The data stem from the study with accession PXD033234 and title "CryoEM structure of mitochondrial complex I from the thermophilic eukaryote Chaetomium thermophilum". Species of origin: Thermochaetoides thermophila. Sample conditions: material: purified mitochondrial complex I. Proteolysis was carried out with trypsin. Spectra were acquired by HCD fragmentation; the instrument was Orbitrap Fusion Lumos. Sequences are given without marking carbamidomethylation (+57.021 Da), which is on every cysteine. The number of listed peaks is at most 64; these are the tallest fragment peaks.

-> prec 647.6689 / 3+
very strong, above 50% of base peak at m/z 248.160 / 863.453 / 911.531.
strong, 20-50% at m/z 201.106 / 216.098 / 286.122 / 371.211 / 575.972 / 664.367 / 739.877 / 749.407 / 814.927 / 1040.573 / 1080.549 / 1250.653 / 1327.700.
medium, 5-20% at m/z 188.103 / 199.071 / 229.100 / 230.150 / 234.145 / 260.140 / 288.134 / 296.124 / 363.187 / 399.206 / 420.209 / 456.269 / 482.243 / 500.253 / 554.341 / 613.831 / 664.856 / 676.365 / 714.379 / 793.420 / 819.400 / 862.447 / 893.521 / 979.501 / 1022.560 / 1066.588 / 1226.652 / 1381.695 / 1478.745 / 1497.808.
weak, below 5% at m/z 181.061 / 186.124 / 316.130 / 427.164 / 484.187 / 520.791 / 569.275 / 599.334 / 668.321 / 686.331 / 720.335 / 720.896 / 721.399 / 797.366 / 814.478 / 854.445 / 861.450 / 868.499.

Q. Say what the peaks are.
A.
  248.160 y(2) +TK
  363.187 y(3) +D
  814.478 y(7)
  911.531 y(8) +P
  456.269 y(8)++
  1040.573 y(9) +E
  520.791 y(9)++
  1226.652 y(10) +W
  613.831 y(10)++
  1327.700 y(11) +T
  720.896 y(12)++ +I
  1497.808 y(13) +G
  749.407 y(13)++
  814.927 y(14)++ +M
  863.453 y(15)++ +P
  575.972 y(15)+++
  216.098 b(2) +TN
  230.150 y(2)-H2O
  893.521 y(8)-H2O
  1022.560 y(9)-H2O
  854.445 y(15)-H2O++
  199.071 b(2)-NH3
  296.124 b(3)-NH3
  427.164 b(4)-NH3
  484.187 b(5)-NH3
  188.103 a(2)
  201.106 internal-PM-CO
  229.100 internal-PM
  260.140 internal-TW-CO
  286.122 internal-PMG
  288.134 internal-TW
  316.130 internal-WE
  399.206 internal-PMGI
  500.253 internal-PMGIT
  686.331 internal-PMGITW
  721.399 y(12)++ iso1

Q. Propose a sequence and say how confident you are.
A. TNPMGITWEPPRVVDTK (confident)